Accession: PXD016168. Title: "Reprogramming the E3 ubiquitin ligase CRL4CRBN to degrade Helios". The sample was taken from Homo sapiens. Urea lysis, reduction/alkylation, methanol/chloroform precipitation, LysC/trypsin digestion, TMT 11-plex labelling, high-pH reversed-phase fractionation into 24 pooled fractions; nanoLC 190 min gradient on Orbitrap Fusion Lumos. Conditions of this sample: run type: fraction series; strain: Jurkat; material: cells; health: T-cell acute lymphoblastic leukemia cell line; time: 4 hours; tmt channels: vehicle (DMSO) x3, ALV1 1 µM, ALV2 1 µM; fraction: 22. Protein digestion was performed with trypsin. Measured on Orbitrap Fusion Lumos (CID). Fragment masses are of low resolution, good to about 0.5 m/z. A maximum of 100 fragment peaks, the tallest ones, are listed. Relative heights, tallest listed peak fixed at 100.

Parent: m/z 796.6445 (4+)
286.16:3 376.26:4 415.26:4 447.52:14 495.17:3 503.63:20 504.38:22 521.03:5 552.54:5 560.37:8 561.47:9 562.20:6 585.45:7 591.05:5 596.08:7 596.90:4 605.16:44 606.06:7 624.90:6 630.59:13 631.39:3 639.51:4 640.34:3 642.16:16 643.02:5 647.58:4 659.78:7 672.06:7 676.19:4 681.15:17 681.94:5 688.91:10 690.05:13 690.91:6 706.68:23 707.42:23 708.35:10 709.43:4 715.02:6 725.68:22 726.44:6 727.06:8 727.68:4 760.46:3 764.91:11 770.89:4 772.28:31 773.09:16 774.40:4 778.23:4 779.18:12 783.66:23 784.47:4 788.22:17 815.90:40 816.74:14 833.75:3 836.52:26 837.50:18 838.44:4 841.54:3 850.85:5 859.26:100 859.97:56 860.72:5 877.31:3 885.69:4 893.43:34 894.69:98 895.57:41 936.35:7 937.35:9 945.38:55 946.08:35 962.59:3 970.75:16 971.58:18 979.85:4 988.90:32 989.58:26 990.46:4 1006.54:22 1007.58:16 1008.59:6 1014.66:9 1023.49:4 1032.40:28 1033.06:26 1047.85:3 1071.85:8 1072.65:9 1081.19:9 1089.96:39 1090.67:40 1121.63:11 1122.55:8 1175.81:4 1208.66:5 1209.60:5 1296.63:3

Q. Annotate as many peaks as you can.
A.
376.26,y1
560.37,b4
561.47,b9++
630.59,y14+++
642.16,y8++
690.05,b12-H2O++
706.68,y9++
707.42,b5
708.35,b5 13C
772.28,y10++
783.66,y19+++
836.52,b6
837.50,b6 13C
859.26,y12++
893.43,b7
894.69,y13++
945.38,y14++
988.90,y15++
1006.54,b8
1007.58,b8 13C
1032.40,y16++
1072.65,b19++
1089.96,y17++
1121.63,b9
1122.55,b9 13C
1208.66,b10
1209.60,b10 13C

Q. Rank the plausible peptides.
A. {"[TMT6plex]-EGSGFEGLDSSTASSMELEELRHEK[TMT6plex]": "99%"}

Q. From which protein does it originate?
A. Golgin subfamily A member 5 (GOLGA5, Q8TBA6), residues 451 to 475.